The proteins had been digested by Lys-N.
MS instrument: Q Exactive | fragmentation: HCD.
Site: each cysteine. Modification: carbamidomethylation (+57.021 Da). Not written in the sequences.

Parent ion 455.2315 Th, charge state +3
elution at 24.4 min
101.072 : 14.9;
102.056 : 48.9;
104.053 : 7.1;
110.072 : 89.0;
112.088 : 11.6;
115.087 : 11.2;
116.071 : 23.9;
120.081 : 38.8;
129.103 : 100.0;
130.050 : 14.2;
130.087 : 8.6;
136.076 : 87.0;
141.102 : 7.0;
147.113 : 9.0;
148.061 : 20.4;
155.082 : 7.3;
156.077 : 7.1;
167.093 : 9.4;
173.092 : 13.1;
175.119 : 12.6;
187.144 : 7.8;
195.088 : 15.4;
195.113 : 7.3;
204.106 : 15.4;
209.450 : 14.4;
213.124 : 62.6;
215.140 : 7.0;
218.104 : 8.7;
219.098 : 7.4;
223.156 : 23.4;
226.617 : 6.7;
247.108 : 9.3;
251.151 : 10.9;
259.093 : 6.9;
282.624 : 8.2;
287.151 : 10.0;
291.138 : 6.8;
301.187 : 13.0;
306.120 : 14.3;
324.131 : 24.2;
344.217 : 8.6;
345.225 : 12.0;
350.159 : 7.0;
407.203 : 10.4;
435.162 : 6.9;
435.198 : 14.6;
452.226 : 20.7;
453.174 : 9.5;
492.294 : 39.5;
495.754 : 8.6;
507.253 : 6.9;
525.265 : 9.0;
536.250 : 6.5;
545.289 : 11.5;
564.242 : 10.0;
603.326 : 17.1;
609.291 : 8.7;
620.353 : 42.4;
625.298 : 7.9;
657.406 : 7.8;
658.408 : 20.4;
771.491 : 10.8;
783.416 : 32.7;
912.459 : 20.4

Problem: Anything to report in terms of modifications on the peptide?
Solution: None.

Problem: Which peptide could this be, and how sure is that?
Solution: KEGHEYQFRVA (0.99)

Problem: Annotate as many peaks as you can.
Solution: 345.225 y3+; 492.294 y4+; 620.353 y5+; 783.416 y6+; 912.459 y7+; 525.265 y8++; 452.226 b4+; 226.617 b4++; 291.138 b5++; 603.326 y5-NH3+; 609.291 y10-H2O++; 435.198 b4-NH3+; 218.104 b4-NH3++; 564.242 b5-NH3+; 282.624 b5-NH3++; 167.093 int GH-CO; 195.088 int GH; 306.120 int EGH-H2O; 324.131 int EGH; 453.174 int EGHE; 101.072 immonium Q; 102.056 immonium E; 110.072 immonium H; 112.088 immonium R-NH3; 120.081 immonium F; 136.076 immonium Y

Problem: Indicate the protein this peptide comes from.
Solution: non-specific serine/threonine protein kinase (BOX15_Mlig034205g3, A0A267EX76), residues 1890 to 1900 (other genes whose proteins hold it: 3).

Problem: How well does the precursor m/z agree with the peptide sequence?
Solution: Calculation gives m/z 455.2300, hence an error of +3.4 ppm.

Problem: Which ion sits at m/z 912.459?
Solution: The signal at m/z 912.459 is annotated y7+: the last 7 residues (EYQFRVA), charge 1+.